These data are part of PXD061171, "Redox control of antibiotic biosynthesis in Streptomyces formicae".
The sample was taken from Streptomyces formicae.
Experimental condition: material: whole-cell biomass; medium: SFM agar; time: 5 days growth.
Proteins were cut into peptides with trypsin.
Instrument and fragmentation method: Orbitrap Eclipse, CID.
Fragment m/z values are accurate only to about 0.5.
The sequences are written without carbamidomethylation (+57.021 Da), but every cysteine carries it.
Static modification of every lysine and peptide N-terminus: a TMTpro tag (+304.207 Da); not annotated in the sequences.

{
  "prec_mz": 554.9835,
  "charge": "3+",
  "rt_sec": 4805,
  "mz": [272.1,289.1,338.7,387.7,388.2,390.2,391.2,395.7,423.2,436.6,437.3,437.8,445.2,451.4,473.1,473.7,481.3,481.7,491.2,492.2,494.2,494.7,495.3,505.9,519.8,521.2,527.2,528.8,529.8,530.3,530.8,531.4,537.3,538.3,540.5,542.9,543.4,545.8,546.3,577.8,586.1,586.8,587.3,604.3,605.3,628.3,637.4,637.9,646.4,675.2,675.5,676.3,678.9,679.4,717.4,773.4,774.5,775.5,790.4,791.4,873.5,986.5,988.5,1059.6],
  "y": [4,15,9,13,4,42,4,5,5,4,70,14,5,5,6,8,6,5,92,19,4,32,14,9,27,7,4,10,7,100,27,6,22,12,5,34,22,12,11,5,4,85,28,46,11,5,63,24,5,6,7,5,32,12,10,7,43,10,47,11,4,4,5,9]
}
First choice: LLDAGVDAITTNR
Confidence in the match: 0.99
Other possibilities: none
PTMs: only the fixed ones
Calculated mass: 1661.9273 Da
Matched intensity: 69%
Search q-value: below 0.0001
Source protein: Glycerophosphoryl diester phosphodiesterase (KY5_5818, A0A291QH44)
Organism: Streptomyces formicae
Measured neutral mass: 1661.929 Da
Residues the ladder does not order: L1-D3, N12-R13
Peaks accounted for: 272.1 y2-NH3, 289.1 y2, 387.7 b5(2+) or y7-NH3(2+), 390.2 y3, 391.2 y3 13C, 395.7 y7(2+), 437.3 b6(2+), 445.2 y8(2+), 473.7 y9(2+), 491.2 y4, 492.2 y4 13C, 494.7 b7(2+), 521.2 b8-H2O(2+), 530.3 b8(2+), 577.8 b9-H2O(2+), 586.8 b9(2+), 604.3 y5, 605.3 y5 13C, 637.4 b10(2+), 646.4 b3, 675.2 y6, 678.9 b11-H2O(2+), 717.4 b4, 773.4 y7-NH3, 774.5 b5, 775.5 b5 13C, 790.4 y7, 791.4 y7 13C, 873.5 b6, 988.5 b7, 1059.6 b8